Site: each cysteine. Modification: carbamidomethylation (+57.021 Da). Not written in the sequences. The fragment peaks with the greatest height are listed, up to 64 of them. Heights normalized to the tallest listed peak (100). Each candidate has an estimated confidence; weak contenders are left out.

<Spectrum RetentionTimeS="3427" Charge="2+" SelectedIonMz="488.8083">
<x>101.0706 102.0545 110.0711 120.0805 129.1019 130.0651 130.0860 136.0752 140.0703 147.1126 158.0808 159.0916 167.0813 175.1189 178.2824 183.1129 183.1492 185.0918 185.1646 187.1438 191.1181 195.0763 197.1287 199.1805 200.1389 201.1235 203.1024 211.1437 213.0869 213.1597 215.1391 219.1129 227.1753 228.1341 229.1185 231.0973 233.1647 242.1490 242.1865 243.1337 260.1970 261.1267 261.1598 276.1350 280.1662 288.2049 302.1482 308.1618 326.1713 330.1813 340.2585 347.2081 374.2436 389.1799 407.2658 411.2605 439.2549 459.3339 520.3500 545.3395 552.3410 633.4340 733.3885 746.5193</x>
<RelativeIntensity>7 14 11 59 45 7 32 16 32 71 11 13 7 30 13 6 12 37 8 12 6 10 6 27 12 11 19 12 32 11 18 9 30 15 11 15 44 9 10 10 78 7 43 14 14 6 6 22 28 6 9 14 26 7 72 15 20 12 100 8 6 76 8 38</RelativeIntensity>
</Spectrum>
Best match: ETLLLFLK
How sure: high
Molecular formula: C48H81N9O12
Calculated monoisotopic mass: 975.6005 Da
Share of listed intensity explained: 67%
Cleavages seen: 6 of 7
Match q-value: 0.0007
Measured neutral mass: 975.602 Da
Stretches of unproven order: E1-T2
Peak assignments: 102.0545: a1, 120.0805: imm. F, 129.1019: y1-H2O, 130.0860: y1-NH3, 147.1126: y1, 187.1438: internal-TL-CO, 197.1287: internal-TL-H2O, 199.1805: internal-LL-CO, 203.1024: a2, 213.0869: b2-H2O, 215.1391: internal-TL, 227.1753: internal-LL, 231.0973: b2, 233.1647: internal-LF-CO, 242.1865: y2-H2O, 260.1970: y2, 261.1598: internal-LF, 326.1713: b3-H2O, 340.2585: internal-LLL, 374.2436: internal-LLF, 407.2658: y3, 439.2549: b4-H2O, 520.3500: y4, 552.3410: b5-H2O, 633.4340: y5, 746.5193: y6

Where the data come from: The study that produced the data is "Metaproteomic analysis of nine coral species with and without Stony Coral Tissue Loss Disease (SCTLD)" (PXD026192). Experimental condition: organism: Meandrina meandrites; material: coral nubbin (tissue with skeleton). The peptides result from digestion with trypsin. Analysis was carried out on Orbitrap Fusion Lumos.